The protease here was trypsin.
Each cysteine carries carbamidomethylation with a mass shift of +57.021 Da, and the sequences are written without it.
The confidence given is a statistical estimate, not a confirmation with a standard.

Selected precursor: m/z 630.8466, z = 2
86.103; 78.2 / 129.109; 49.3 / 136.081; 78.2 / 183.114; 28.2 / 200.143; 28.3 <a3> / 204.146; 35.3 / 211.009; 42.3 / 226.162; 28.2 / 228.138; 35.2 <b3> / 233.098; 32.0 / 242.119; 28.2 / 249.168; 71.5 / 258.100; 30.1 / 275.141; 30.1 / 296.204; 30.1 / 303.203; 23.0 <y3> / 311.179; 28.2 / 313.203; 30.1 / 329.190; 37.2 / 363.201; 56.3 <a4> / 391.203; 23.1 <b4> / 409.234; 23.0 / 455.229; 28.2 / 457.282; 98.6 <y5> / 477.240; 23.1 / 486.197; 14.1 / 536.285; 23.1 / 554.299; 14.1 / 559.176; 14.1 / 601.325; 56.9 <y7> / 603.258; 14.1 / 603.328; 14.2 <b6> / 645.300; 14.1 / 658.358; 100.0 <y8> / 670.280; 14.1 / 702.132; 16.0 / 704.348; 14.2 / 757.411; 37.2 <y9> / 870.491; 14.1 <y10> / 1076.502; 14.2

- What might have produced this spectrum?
  GGLYLVGGSPGVGK [0.99]